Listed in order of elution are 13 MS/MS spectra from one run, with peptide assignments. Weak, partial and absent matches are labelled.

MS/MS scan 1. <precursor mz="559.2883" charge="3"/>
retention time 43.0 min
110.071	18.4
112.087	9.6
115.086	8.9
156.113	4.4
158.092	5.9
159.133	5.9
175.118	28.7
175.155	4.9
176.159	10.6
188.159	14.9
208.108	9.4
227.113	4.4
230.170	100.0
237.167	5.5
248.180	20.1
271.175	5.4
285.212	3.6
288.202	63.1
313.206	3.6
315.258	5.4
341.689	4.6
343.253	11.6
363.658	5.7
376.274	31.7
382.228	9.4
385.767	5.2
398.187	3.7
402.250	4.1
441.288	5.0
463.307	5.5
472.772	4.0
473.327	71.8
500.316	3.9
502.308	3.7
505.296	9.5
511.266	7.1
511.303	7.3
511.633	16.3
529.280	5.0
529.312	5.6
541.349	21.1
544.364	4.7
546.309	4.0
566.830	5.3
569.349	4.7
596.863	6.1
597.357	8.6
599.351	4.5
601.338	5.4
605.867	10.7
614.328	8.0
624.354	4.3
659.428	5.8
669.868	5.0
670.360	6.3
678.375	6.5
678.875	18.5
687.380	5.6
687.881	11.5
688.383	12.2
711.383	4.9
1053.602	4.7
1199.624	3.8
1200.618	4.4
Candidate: [TMT6plex]-M[Oxidation]S[Phospho]ELSSSRPK[TMT6plex]
P(correct): 0.90
Other candidates: [TMT6plex]-M[Oxidation]SELS[Phospho]SSRPK[TMT6plex] - 0.10
The site of the modification is ambiguous.
Formula: C61[13C]8H121N16[15N]2O25PS; Monoisotopic mass: 1674.8418 Da; Backbone bonds with an ion: 5 of 9; Precursor neutral mass: 1674.843 Da
Marked peaks for the leading candidate: 112.087 immonium R-NH3 | 230.170 whole tag | 237.167 y2 2+ | 376.274 y1 | 402.250 y5 2+ | 473.327 y2 | 502.308 y7 2+ | 566.830 y8 2+ | 601.338 y9-H3PO4 2+

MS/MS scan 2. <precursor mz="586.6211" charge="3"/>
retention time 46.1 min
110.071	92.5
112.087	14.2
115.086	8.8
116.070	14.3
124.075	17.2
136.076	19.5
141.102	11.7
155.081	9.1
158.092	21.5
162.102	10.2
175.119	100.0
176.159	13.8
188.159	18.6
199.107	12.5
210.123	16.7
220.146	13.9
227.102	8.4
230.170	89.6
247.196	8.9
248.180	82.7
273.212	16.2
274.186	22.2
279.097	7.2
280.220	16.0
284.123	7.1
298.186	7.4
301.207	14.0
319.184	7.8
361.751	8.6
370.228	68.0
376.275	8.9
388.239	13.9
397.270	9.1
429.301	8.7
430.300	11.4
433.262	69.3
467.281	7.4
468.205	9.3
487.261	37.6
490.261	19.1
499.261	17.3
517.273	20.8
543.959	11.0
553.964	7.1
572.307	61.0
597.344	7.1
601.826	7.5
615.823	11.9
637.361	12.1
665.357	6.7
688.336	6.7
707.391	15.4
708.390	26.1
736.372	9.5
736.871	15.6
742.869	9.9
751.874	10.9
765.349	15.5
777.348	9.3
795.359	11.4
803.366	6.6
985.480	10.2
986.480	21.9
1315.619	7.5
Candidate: [TMT6plex]-K[TMT6plex]YDYDSSS[Phospho]VR
P(correct): 0.50
Other candidates: [TMT6plex]-K[TMT6plex]YDYDSS[Phospho]SVR - 0.40; [TMT6plex]-K[TMT6plex]YDYDS[Phospho]SSVR - 0.05
The site of the modification is ambiguous.
Precursor neutral mass: 1756.841 Da
Marked peaks for the leading candidate: 112.087 immonium R-NH3 | 136.076 immonium Y | 158.092 y1-NH3 | 175.119 y1 | 230.170 whole tag | 274.186 y2 | 433.262 b3 2+ | 517.273 y5-H3PO4 | 553.964 precursor-H3PO4 3+ | 572.307 b5 2+ | 615.823 b6 2+ | 795.359 y7-H3PO4

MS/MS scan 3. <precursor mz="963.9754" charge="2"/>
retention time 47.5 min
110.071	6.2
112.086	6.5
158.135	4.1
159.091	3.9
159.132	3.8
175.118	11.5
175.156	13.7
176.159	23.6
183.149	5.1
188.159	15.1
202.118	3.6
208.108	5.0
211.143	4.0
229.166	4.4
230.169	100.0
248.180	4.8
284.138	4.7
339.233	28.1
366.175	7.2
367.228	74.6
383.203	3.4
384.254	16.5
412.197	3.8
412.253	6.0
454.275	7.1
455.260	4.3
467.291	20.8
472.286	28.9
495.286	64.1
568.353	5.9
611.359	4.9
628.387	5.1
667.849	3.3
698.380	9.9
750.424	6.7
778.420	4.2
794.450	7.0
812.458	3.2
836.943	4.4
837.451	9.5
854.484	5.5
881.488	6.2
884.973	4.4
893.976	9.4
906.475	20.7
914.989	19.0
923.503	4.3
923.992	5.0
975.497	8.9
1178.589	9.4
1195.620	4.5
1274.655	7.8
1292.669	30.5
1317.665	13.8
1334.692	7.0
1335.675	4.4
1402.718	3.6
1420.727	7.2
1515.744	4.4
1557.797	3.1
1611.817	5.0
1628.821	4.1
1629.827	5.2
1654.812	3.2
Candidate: [TMT6plex]-HQPWQS[Phospho]PERPLSR
P(correct): 0.90
Formula: C79[13C]4H129N25[15N]O25P; Monoisotopic mass: 1925.9464 Da; Backbone bonds with an ion: 8 of 12; Precursor neutral mass: 1925.936 Da
Marked peaks: 110.071 immonium H | 112.086 immonium R-NH3 | 159.091 immonium W | 175.118 y1 | 183.149 internal-PL-CO | 211.143 internal-PL | 230.169 whole tag | 284.138 internal-PW | 339.233 a1 | 367.228 b1 | 383.203 internal-PER | 412.197 internal-QPW | 454.275 y4-H2O | 455.260 y4-NH3 | 467.291 a2 | 472.286 y4 | 495.286 b2 | 611.359 y5-NH3 | 628.387 y5 | 667.849 y11-H3PO4 2+ | 750.424 a4 | 778.420 b4 | 837.451 y7-NH3 | 854.484 y7 | 906.475 b5 | 914.989 precursor-H3PO4 2+ | 923.503 y8-H3PO4 | 975.497 b6-H3PO4 | 1334.692 y11-H3PO4

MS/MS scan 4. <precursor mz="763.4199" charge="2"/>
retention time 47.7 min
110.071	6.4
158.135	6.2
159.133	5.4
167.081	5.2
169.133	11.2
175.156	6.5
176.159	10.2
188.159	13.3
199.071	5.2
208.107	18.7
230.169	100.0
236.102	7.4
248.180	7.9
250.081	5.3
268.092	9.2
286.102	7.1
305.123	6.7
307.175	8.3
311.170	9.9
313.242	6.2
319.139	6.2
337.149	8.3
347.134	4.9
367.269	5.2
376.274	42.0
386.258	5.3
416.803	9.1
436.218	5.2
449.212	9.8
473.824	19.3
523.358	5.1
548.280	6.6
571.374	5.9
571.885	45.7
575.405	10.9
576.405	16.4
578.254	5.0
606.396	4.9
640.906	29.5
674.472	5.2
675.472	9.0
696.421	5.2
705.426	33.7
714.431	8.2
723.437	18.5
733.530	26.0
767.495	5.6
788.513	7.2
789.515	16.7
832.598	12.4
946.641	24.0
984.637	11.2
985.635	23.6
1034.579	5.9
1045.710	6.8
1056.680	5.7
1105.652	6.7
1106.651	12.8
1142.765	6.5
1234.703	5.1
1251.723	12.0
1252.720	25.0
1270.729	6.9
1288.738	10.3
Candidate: [Acetyl]-SSS[Phospho]PVNVK[TMT6plex]K[TMT6plex]
P(correct): 0.95
Formula: C58[13C]8H115N14[15N]2O22P; Monoisotopic mass: 1524.8319 Da; Backbone bonds with an ion: 6 of 8; Precursor neutral mass: 1524.825 Da
Marked peaks: 199.071 b2-H2O | 230.169 whole tag | 286.102 b3-H3PO4 | 311.170 internal-PVN | 376.274 y1 | 473.824 y4 2+ | 523.358 y5 2+ | 571.374 internal-NVK[TMT6plex] | 571.885 y6 2+ | 606.396 y7-H3PO4 2+ | 714.431 precursor-H3PO4 2+ | 733.530 y2 | 767.495 internal-PVNVK[TMT6plex] | 832.598 y3 | 946.641 y4 | 1045.710 y5 | 1142.765 y6

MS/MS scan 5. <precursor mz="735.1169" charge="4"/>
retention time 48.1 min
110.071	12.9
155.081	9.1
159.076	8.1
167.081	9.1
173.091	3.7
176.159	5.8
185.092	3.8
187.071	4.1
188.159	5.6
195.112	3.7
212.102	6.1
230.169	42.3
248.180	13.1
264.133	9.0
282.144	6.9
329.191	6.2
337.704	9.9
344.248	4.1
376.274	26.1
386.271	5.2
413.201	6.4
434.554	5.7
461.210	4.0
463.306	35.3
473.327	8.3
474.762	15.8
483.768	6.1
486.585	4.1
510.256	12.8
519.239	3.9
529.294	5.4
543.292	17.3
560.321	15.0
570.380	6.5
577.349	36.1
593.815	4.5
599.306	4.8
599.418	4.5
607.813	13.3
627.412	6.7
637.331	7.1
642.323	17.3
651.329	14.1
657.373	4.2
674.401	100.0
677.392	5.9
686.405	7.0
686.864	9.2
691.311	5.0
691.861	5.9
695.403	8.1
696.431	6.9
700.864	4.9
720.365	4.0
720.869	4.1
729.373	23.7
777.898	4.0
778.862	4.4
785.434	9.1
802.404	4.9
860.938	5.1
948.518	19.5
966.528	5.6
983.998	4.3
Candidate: [TMT6plex]-RQLS[Phospho]HDHESVGPPSLDAQPNSK[TMT6plex]
P(correct): 0.90
Formula: C116[13C]8H200N35[15N]2O43P; Monoisotopic mass: 2936.4547 Da; Backbone bonds with an ion: 7 of 21; Precursor neutral mass: 2936.438 Da
Marked peaks: 110.071 immonium H | 155.081 internal-GP | 159.076 internal-DA-CO | 167.081 internal-PS-H2O | 185.092 internal-PS | 187.071 internal-DA | 195.112 internal-PP | 212.102 internal-PN | 230.169 whole tag | 264.133 internal-PPS-H2O | 282.144 internal-PPS | 329.191 y4-NH3 2+ | 337.704 y4 2+ | 376.274 y1 | 386.271 b1 | 413.201 internal-PSLD | 463.306 y2 | 474.762 b6-H3PO4 2+ | 510.256 internal-PPSLD | 519.239 b11 3+ | 543.292 b7-H3PO4 2+ | 560.321 y3-NH3 | 577.349 y3 | 599.418 a3 | 607.813 b8-H3PO4 2+ | 627.412 b3 | 651.329 b9-H3PO4 2+ | 657.373 y4-NH3 | 674.401 y4 | 691.311 b9-H2O 2+ | 696.431 b4-H3PO4 | 700.864 b10-H3PO4 2+ | 729.373 b11-H3PO4 2+ | 777.898 b12-H3PO4 2+ | 785.434 y5-NH3 | 948.518 b6-H3PO4 | 983.998 b16-H3PO4 2+

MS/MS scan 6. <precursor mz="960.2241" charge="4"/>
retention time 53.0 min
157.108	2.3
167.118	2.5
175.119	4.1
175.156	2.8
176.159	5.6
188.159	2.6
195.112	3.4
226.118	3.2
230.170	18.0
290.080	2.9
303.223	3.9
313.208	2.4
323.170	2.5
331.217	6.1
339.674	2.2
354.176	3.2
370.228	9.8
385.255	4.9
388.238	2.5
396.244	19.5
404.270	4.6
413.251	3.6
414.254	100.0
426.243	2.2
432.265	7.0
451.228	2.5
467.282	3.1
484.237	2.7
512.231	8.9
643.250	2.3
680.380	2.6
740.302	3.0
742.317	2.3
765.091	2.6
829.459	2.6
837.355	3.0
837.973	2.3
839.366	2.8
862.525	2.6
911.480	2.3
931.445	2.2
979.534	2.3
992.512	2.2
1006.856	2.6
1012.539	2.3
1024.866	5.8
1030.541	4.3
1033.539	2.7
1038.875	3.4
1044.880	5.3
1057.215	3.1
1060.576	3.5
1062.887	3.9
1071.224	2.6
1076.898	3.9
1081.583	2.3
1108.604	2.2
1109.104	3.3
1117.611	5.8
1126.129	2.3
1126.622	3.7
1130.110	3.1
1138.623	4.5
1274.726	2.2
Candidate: [TMT6plex]-TT[Phospho]PPPGAQC[Carbamidomethyl]EVPAS[Phospho]PQRPSRPGALPEQTRPLR
P(correct): 0.55
Precursor neutral mass: 3836.867 Da
Marked peaks: 157.108 y1-H2O | 167.118 internal-PP-CO | 175.119 y1 | 195.112 internal-PP | 226.118 internal-PQ | 230.170 whole tag | 290.080 internal-C[Carbamidomethyl]E | 303.223 a1 | 323.170 internal-PPGA | 331.217 b1 | 354.176 internal-PGAQ | 385.255 y3 | 414.254 b2-H3PO4 | 451.228 internal-PPGAQ | 484.237 a2 | 512.231 b2 | 643.250 internal-PGAQC[Carbamidomethyl]E | 829.459 y15-NH3 2+ | 837.973 y15 2+ | 931.445 b7 | 979.534 y8-NH3

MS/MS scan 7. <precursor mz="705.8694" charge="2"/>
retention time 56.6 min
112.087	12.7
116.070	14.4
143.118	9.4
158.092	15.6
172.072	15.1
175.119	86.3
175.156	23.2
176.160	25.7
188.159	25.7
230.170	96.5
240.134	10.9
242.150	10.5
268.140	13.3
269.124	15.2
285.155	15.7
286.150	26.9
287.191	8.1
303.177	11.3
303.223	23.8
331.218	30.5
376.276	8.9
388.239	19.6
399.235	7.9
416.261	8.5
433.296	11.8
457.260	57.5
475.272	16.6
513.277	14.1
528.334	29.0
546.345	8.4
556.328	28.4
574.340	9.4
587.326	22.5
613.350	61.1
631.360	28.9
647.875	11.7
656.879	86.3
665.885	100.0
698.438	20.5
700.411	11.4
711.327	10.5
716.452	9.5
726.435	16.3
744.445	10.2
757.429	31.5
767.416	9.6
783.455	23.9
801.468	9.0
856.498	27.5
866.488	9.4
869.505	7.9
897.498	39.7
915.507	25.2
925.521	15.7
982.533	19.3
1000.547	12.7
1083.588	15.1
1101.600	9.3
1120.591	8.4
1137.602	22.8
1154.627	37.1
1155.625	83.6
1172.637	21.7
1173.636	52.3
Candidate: [TMT6plex]-TGS[Phospho]VGIGNLQR
P(correct): 0.99
Formula: C53[13C]4H101N17[15N]O21P; Monoisotopic mass: 1409.7231 Da; Backbone bonds with an ion: 9 of 10; Precursor neutral mass: 1409.724 Da
Marked peaks: 112.087 immonium R-NH3 | 158.092 y1-NH3 | 172.072 internal-GN | 175.119 y1 | 230.170 whole tag | 242.150 internal-LQ | 285.155 internal-IGN | 286.150 y2-NH3 | 303.177 y2 | 303.223 a1 | 331.218 b1 | 388.239 b2 | 399.235 y3-NH3 | 416.261 y3 | 457.260 b3-H3PO4 | 513.277 y4-NH3 | 556.328 b4-H3PO4 | 587.326 y5 | 613.350 b5-H3PO4 | 656.879 precursor-H3PO4 2+ | 700.411 y6 | 711.327 b5 | 726.435 b6-H3PO4 | 757.429 y7 | 783.455 b7-H3PO4 | 856.498 y8 | 897.498 b8-H3PO4 | 925.521 y9-H3PO4 | 982.533 y10-H3PO4

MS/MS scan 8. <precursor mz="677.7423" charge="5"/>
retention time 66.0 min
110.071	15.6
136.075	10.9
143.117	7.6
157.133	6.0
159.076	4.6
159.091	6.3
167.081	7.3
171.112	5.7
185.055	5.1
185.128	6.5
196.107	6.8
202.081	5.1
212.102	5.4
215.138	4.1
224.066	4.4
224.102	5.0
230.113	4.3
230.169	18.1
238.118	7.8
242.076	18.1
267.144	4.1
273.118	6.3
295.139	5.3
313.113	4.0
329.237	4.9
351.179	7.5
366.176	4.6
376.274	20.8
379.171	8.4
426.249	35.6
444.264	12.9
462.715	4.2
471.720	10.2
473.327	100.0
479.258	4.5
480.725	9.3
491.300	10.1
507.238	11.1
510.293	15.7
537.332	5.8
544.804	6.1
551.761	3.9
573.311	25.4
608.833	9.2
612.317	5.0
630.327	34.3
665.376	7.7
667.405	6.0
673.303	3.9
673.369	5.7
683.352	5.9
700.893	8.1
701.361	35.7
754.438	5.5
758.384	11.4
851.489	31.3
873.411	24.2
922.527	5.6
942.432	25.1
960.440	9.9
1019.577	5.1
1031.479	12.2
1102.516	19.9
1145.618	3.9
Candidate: [TMT6plex]-VDEGAGDSAAVASGGAQTLALAGS[Phospho]PAPSGHPK[TMT6plex]
P(correct): 0.99
Formula: C135[13C]8H233N38[15N]2O52P; Monoisotopic mass: 3383.6764 Da; Backbone bonds with an ion: 17 of 31; Precursor neutral mass: 3383.675 Da
Marked peaks: 110.071 immonium H | 143.117 internal-AV-CO | 157.133 internal-LA-CO | 159.076 internal-SA | 171.112 internal-AV | 185.128 internal-LA | 202.081 internal-SGG | 212.102 internal-QT-H2O | 215.138 internal-TL | 230.113 internal-QT | 230.169 whole tag | 273.118 internal-ASGG | 329.237 b1 | 376.274 y1 | 379.171 internal-PSGH | 426.249 y6 2+ | 444.264 b2 | 473.327 y2 | 510.293 y8 2+ | 544.804 y9-H3PO4 2+ | 573.311 b3 | 608.833 y11-H3PO4 2+ | 612.317 b4-H2O | 630.327 b4 | 665.376 y12-H3PO4 2+ | 667.405 y4 | 673.369 a5 | 683.352 b5-H2O | 700.893 y13-H3PO4 2+ | 701.361 b5 | 754.438 y5 | 758.384 b6 | 851.489 y6 | 873.411 b7 | 922.527 y7 | 942.432 b8-H2O | 960.440 b8 | 1019.577 y8 | 1031.479 b9 | 1102.516 b10 | 1145.618 y10-H3PO4

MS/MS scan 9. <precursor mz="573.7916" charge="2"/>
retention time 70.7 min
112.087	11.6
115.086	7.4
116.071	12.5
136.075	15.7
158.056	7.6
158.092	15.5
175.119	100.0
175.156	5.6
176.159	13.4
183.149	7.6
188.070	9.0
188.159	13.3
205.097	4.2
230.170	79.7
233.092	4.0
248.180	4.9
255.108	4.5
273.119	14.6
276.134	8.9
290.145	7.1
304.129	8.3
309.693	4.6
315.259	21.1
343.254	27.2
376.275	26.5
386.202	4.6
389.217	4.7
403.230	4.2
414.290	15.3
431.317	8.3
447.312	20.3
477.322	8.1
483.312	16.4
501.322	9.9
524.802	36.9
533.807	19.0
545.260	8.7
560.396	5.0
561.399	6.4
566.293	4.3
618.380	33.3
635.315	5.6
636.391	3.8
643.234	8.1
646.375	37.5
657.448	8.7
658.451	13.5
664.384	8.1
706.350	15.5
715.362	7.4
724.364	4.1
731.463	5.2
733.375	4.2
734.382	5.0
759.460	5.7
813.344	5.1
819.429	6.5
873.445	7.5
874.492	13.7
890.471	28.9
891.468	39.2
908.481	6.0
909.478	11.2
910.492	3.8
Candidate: [TMT6plex]-LAS[Phospho]YLDR
P(correct): 0.99
Formula: C45[13C]4H81N11[15N]O17P; Monoisotopic mass: 1145.5685 Da; Backbone bonds with an ion: 6 of 6; Precursor neutral mass: 1145.569 Da
Marked peaks: 112.087 immonium R-NH3 | 136.075 immonium Y | 158.092 y1-NH3 | 175.119 y1 | 230.170 whole tag | 273.119 y2-NH3 | 290.145 y2 | 315.259 a1 | 343.254 b1 | 386.202 y3-NH3 | 403.230 y3 | 414.290 b2 | 483.312 b3-H3PO4 | 524.802 precursor-H3PO4 2+ | 566.293 y4 | 635.315 y5-H3PO4 | 646.375 b4-H3PO4 | 706.350 y6-H3PO4 | 759.460 b5-H3PO4 | 874.492 b6-H3PO4

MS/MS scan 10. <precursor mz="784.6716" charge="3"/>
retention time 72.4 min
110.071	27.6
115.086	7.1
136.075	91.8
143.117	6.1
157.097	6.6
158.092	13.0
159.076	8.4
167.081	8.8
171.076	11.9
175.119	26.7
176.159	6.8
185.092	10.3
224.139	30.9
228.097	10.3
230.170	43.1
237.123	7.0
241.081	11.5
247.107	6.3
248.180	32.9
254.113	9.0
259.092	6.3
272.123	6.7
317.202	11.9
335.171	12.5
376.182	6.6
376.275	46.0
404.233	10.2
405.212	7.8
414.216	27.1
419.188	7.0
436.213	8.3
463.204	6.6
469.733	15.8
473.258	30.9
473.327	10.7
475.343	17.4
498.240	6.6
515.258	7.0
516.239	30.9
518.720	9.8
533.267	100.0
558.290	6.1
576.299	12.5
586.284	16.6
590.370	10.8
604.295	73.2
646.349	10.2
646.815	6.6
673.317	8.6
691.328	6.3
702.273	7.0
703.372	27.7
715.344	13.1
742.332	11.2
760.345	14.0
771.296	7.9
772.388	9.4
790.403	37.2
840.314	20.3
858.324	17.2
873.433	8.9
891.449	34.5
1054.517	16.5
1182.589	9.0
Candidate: [TMT6plex]-SSS[Phospho]MSS[Phospho]LTGAYTSGIPSSSR
P(correct): 0.70
Other candidates: [TMT6plex]-SSS[Phospho]MSSLT[Phospho]GAYTSGIPSSSR - 0.15; [TMT6plex]-SSS[Phospho]MS[Phospho]SLTGAYTSGIPSSSR - 0.05
The site of the modification is ambiguous.
Precursor neutral mass: 2350.993 Da
Marked peaks for the leading candidate: 136.075 immonium Y | 157.097 internal-PS-CO | 158.092 y1-NH3 | 159.076 internal-TG | 167.081 internal-PS-H2O | 175.119 y1 | 185.092 internal-PS | 230.170 whole tag | 254.113 internal-PSS-H2O | 272.123 internal-PSS | 317.202 b1 | 404.233 b2 | 419.188 y4-NH3 | 436.213 y4 | 473.258 b3-H3PO4 | 515.258 y5-H2O | 516.239 y5-NH3 | 533.267 y5 | 604.295 b4-H3PO4 | 646.349 y6 | 691.328 b5-H3PO4 | 702.273 b4 | 703.372 y7 | 771.296 b5-H2O | 772.388 y8-H2O | 790.403 y8 | 858.324 b6-H3PO4 | 873.433 y9-H2O | 891.449 y9 | 1054.517 y10

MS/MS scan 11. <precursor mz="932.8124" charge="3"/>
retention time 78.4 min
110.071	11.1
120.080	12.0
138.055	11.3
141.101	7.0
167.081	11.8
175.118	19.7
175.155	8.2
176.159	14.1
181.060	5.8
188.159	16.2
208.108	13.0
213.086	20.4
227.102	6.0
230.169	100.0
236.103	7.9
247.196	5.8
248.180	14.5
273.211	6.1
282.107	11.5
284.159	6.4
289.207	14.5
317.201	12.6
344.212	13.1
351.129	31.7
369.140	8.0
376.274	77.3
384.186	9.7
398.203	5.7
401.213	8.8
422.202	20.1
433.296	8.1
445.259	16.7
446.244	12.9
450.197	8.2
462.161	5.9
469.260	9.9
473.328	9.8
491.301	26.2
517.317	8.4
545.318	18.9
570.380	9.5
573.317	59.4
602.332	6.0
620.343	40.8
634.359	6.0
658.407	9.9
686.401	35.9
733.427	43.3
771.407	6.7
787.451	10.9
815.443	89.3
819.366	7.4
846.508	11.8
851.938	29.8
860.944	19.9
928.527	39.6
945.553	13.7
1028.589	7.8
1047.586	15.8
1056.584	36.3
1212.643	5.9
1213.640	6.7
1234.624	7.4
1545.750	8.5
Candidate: [TMT6plex]-NTQIELQSS[Phospho]PDVQNSLLEDK[TMT6plex]
P(correct): 0.75
Other candidates: [TMT6plex]-NTQIELQS[Phospho]SPDVQNSLLEDK[TMT6plex] - 0.10
The site of the modification is ambiguous.
Precursor neutral mass: 2795.415 Da
Marked peaks for the leading candidate: 213.086 internal-PD | 230.169 whole tag | 344.212 b1 | 376.274 y1 | 445.259 b2 | 491.301 y2 | 545.318 a3 | 573.317 b3 | 602.332 y3-H2O | 620.343 y3 | 658.407 a4 | 686.401 b4 | 733.427 y4 | 787.451 a5 | 815.443 b5 | 846.508 y5 | 928.527 b6 | 1028.589 a7 | 1047.586 y7 | 1056.584 b7 | 1212.643 b9-H3PO4 | 1213.640 b9-H3PO4 iso1

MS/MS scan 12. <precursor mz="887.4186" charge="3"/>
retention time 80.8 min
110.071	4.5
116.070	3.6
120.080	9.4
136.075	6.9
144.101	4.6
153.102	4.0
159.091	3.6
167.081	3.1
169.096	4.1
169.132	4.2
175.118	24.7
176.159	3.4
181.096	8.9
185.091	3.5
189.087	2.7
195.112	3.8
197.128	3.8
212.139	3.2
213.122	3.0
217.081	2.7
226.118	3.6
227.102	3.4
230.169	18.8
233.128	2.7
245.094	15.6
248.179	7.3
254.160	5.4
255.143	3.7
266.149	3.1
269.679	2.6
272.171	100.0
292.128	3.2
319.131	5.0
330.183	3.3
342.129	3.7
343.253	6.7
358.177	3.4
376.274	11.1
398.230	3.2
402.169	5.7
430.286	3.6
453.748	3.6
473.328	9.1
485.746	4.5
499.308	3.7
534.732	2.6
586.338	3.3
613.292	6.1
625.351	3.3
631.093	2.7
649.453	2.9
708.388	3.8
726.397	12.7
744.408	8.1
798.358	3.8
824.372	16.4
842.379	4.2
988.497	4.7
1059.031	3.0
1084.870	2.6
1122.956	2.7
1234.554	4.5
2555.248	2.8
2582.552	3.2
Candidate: [TMT6plex]-LSS[Phospho]SGTPM[Oxidation]LAGVSEYELPEDPR
P(correct): 0.55
Other candidates: [TMT6plex]-LSSS[Phospho]GTPM[Oxidation]LAGVSEYELPEDPR - 0.30
The site of the modification is ambiguous.
Precursor neutral mass: 2659.234 Da
Marked peaks for the leading candidate: 136.075 immonium Y | 175.118 y1 | 189.087 internal-SE-CO | 217.081 internal-SE | 227.102 internal-PE | 230.169 whole tag | 245.094 internal-PM[Oxidation] | 254.160 y2-H2O | 255.143 y2-NH3 | 272.171 y2 | 342.129 internal-PED | 343.253 b1 | 358.177 internal-PM[Oxidation]L | 430.286 b2 | 499.308 b3-H3PO4 | 586.338 b4-H3PO4 | 613.292 y5 | 744.408 b6-H3PO4 | 824.372 b6-H2O | 842.379 b6 | 988.497 b8-H3PO4 | 1234.554 y10

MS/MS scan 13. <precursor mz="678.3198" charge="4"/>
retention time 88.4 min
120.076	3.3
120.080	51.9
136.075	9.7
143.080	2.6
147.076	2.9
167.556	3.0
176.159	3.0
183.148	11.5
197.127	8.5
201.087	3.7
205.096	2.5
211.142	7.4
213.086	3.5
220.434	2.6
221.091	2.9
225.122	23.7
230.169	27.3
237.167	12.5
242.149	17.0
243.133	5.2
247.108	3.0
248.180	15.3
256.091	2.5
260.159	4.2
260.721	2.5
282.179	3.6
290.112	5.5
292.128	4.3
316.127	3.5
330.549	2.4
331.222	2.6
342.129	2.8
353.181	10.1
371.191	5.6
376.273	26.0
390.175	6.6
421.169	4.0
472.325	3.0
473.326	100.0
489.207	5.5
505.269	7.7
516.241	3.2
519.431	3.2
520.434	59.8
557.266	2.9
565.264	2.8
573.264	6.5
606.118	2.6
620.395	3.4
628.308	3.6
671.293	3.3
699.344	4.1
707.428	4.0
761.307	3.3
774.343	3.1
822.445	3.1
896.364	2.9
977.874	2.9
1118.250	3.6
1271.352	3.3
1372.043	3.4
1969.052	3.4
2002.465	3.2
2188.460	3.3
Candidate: [Acetyl]-SLQYGAEET[Phospho]PLAGSYGAADSFPK[TMT6plex]
P(correct): 0.55
Other candidates: [Acetyl]-SLQYGAEETPLAGS[Phospho]YGAADSFPK[TMT6plex] - 0.20; [Acetyl]-SLQYGAEETPLAGSY[Phospho]GAADSFPK[TMT6plex] - 0.15
The site of the modification is ambiguous.
Precursor neutral mass: 2709.250 Da
Marked peaks for the leading candidate: 120.080 immonium F | 136.075 immonium Y | 143.080 internal-AA | 183.148 internal-PL-CO | 201.087 internal-AE | 211.142 internal-PL | 221.091 internal-YG | 225.122 b2-H2O | 230.169 whole tag | 237.167 y2 2+ | 242.149 internal-LQ | 243.133 b2 | 282.179 internal-PLA | 292.128 internal-QY | 353.181 b3-H2O | 371.191 b3 | 376.273 y1 | 421.169 internal-YGAE | 473.326 y2 | 516.241 b4-H2O | 573.264 b5-H2O | 620.395 y3 | 707.428 y4 | 822.445 y5

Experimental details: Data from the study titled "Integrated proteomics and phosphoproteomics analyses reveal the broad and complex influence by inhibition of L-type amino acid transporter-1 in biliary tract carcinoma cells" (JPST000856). In terms of species, the sample is from Homo sapiens. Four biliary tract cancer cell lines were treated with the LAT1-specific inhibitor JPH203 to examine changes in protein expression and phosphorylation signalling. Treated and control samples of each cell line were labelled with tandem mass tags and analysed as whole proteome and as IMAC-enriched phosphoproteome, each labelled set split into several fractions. Recorded for this sample: strain: KKU-100; material: biliary tract cancer cells; extract: IMAC phosphopeptide enrichment. Digestion was done with trypsin. The measurements were made on Q Exactive.